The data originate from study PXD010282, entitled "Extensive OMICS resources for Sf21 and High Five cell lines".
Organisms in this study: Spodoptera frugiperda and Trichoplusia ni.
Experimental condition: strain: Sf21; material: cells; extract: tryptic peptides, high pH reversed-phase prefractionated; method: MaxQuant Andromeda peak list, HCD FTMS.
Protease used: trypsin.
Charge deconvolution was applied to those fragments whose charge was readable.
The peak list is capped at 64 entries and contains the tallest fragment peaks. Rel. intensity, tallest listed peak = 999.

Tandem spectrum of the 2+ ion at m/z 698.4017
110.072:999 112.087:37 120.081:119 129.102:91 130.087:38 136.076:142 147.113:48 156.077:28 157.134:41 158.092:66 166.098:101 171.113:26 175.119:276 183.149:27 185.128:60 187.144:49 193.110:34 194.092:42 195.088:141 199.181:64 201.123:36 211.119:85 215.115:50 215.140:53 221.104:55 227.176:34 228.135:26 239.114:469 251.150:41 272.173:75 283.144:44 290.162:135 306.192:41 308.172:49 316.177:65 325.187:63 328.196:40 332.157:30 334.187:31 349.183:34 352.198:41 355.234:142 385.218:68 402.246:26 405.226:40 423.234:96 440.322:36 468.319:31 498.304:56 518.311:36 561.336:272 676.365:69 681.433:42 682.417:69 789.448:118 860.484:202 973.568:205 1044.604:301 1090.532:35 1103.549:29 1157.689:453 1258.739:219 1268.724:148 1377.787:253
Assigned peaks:
| m/z | ion |
|---|---|
| 175.119 | y1 +R |
| 349.183 | y3 +SS |
| 561.336 | y5 +LV |
| 676.365 | y6 +D |
| 789.448 | y7 +L |
| 860.484 | y8 +A |
| 973.568 | y9 +L |
| 1044.604 | y10 +A |
| 1157.689 | y11 +L |
| 1258.739 | y12 +T |
| 239.114 | b2 +HT |
| 352.198 | b3 +L |
| 423.234 | b4 +A |
| 158.092 | y1-NH3 |
| 332.157 | y3-NH3 |
| 221.104 | b2-H2O |
| 334.187 | b3-H2O |
| 405.226 | b4-H2O |
| 518.311 | b5-H2O |
| 211.119 | a2 |
| 157.134 | int LA-CO |
| 185.128 | int LA |
| 187.144 | int TL-CO |
| 215.140 | int TL |
| 110.072 | Imm-H |
| 112.087 | Imm-R-NH3 |
Peptide matches:
- HTLALALDLVSSR, almost certain, 99%
Mods: none
Explained intensity: 63%
Bond coverage: 10 of 12
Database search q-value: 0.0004